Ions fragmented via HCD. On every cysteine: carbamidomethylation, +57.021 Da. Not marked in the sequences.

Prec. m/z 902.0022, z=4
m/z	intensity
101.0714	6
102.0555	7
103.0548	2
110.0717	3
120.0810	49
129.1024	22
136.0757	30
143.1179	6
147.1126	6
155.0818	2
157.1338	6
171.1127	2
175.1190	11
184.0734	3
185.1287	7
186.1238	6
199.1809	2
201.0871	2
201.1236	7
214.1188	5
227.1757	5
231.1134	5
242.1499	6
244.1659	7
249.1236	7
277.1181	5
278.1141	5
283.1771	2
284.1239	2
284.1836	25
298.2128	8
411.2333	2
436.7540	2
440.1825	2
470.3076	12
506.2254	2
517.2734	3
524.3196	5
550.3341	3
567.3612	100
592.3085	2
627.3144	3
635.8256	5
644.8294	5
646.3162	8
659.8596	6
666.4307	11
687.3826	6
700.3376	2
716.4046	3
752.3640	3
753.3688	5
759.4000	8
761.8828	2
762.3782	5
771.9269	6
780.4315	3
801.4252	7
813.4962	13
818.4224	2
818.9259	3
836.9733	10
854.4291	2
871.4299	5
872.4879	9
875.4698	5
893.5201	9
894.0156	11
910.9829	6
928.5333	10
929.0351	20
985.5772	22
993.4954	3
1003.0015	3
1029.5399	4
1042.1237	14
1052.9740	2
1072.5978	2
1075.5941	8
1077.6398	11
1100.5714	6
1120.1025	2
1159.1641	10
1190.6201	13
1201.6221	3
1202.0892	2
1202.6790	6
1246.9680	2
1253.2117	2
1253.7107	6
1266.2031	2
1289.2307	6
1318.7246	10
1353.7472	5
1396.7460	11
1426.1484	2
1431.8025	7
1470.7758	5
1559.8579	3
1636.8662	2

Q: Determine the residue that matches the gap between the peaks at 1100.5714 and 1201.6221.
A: Observed 101.0507, residue mass 101.0477, matched to threonine (T).

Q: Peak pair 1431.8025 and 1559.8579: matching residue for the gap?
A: The gap amounts to 128.0554; the matching residue is glutamine (Q) at residue mass 128.0586.

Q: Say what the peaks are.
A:
  101.0714 Q immonium
  102.0555 E immonium
  120.0810 F immonium
  136.0757 Y immonium
  155.0818 b2
  157.1338 internal AL-CO
  175.1190 y1
  185.1287 internal AL
  186.1238 internal GK
  199.1809 internal LL-CO
  201.0871 internal EA
  214.1188 internal NV
  227.1757 internal LL
  242.1499 internal QL
  278.1141 internal YN
  283.1771 b3
  284.1836 y5++
  298.2128 internal ALL
  411.2333 b4
  470.3076 y4
  506.2254 internal YNVE
  524.3196 b5
  550.3341 y5-NH3
  567.3612 y5
  592.3085 b11-H2O++
  635.8256 b12-H2O++
  644.8294 b12++
  659.8596 y11++
  666.4307 y6
  687.3826 b6
  716.4046 y12++
  753.3688 b14-NH3++
  761.8828 b14++
  771.9269 y13-NH3++
  780.4315 y13++
  801.4252 b7
  813.4962 y7
  818.4224 b15++
  818.9259 b15++ 13C
  836.9733 y14++
  893.5201 y15++
  894.0156 y15++ 13C
  928.5333 y8
  929.0351 y16++
  985.5772 y17++
  1029.5399 b9
  1042.1237 y18++
  1075.5941 y9
  1077.6398 y19++
  1100.5714 b10
  1159.1641 y20++
  1190.6201 y10
  1201.6221 b11
  1202.6790 y21++
  1253.2117 y22++
  1253.7107 y22++ 13C
  1318.7246 y11
  1396.7460 b25++
  1431.8025 y12
  1559.8579 y13

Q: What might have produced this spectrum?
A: PGKQLYNVEATSYALLALLQLKDFDFVPPVVR (confidence 99%)

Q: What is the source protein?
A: Complement C3 (C3, P01024), residues 1223 to 1254.

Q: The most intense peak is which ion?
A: m/z 567.3612 = y5; the last 5 residues (PPVVR), charge 1+.

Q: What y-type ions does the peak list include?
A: y1, y4, y5, y6, y7, y8, y9, y10, y11, y12, y13, y14, y15, y16, y17, y18, y19, y20, y21 and y22.